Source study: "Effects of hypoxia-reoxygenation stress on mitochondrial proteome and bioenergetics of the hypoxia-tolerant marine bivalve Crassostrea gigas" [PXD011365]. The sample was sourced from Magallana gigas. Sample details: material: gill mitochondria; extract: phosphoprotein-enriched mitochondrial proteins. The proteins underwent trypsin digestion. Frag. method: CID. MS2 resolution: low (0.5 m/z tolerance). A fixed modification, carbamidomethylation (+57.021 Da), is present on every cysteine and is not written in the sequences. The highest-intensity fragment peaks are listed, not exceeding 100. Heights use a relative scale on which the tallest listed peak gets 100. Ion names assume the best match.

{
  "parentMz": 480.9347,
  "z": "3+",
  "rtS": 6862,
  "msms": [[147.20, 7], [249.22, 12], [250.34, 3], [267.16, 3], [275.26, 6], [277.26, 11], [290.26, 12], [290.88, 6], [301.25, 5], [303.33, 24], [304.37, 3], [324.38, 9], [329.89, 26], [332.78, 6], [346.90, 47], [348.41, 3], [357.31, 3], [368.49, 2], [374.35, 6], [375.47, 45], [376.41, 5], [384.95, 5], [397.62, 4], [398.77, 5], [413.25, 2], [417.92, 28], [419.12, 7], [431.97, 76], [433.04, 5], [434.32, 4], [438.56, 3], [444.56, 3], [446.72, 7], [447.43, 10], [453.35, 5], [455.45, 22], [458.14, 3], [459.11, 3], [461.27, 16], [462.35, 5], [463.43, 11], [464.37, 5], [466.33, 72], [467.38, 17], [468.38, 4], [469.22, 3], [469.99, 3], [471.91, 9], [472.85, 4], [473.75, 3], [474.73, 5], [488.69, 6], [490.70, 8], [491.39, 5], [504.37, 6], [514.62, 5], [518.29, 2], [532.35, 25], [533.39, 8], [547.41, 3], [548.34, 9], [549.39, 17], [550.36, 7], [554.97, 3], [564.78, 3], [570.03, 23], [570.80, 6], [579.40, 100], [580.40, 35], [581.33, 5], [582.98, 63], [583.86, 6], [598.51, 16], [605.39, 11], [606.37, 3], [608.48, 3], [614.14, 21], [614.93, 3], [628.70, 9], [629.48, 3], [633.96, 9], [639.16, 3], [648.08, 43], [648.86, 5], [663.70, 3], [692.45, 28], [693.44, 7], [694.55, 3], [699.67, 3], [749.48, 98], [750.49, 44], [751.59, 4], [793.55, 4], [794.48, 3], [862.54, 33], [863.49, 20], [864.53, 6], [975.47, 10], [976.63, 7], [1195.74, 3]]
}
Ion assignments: 147.20: y1 | 303.33: y3 | 466.33: y4 | 579.40: y5 | 290.26: y5 2+ | 749.48: y7 | 455.45: y8 2+ | 547.41: y10 2+ | 582.98: y11 2+ | 277.26: b2 | 461.27: b4 | 532.35: b5 | 862.54: b8 | 431.97: b8 2+ | 975.47: b9 | 570.03: b10 2+ | 1195.74: b11 | 598.51: b11 2+ | 648.08: b12 2+ | 249.22: a2 | 346.90: y6 2+ or b6 2+ | 375.47: y7 2+ or b7 2+ | 692.45: y6 or b6 | 462.35: b4 isotope | 467.38: y4 isotope | 533.39: b5 isotope | 580.40: y5 isotope | 750.49: y7 isotope | 863.49: b8 isotope | 976.63: b9 isotope
Best match: YIALACGLIYGVK
Certainty: 99%
Elemental formula: C68H109N15O17S; Calculated monoisotopic mass: 1439.7847 Da; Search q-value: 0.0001; Source protein: ATP synthase F(0) complex subunit e, mitochondrial (CGI_10028023, K1REP0); Residues: 21-33; Stretches of unproven order: Y1-I2, G7-L8